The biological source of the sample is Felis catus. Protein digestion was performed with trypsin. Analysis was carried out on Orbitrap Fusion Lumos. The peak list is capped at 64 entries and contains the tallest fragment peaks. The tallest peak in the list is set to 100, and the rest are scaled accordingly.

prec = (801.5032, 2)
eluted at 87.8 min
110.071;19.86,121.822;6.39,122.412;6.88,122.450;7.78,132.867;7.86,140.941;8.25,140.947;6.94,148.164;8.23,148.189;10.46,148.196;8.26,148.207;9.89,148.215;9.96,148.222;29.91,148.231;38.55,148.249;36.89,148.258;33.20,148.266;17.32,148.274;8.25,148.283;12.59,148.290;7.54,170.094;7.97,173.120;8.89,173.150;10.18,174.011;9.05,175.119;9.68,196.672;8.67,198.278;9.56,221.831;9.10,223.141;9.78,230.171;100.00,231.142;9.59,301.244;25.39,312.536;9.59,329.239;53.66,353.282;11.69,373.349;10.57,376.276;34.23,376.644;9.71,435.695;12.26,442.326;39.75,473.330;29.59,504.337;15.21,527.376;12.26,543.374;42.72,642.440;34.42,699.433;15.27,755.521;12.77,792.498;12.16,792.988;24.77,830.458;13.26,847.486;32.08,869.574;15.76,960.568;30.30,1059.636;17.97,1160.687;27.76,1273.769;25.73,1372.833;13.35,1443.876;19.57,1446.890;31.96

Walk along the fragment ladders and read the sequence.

Converting the precursor at m/z 801.5032 (2+) to neutral mass gives 1600.992 Da.

The y-ion series, read from the C-terminus, with a start of 19.018 (water plus a proton):
y1 376.276: +357.258 = K(+229.16)
y2 504.337: +128.061 = Q
y? 847.486: +343.149 = a gap, not read here
y? 960.568: +113.082 = L/I
y? 1059.636: +99.068 = V
y? 1160.687: +101.051 = T
y? 1273.769: +113.082 = L/I
Last y ion to whole peptide (MH+): 328.23 = V with the terminal +229.16

b series, reading in from the N-terminus, initial value a proton (1.007):
b1 329.239: +328.232 = V with the terminal +229.16
b2 442.326: +113.087 = L/I
b3 543.374: +101.048 = T
b4 642.440: +99.066 = V
b5 755.521: +113.081 = L/I
b6 869.574: +114.053 = N

The complement of y 504.337 lies 229.10 from b 869.574: perhaps Q + T (order unknown)

Together the steps give (+229.16)-VLTVLN[229.10]QK(+229.16), with each open stretch written as its mass. Mass does not tell L from I, so L stands for either.

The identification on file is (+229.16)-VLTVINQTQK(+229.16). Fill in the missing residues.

QT weighs 229.106, for the gap of 229.10.
Whole peptide: calculated 1600.992 Da, measured 1600.992.

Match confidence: very strong
Identified fragments: 230.171 is tag ion | 329.239 is b1 | 543.374 is b3 | 442.326 is b2 | 642.440 is b4 | 376.276 is y1 | 847.486 is y5 | 960.568 is y6 | 1160.687 is y8 | 1273.769 is y9 | 301.244 is a1 | 792.988 is prec-NH3^2 | 1059.636 is y7 | 869.574 is b6 | 504.337 is y2 | 830.458 is y5-NH3 | 755.521 is b5 | 792.498 is prec-H2O^2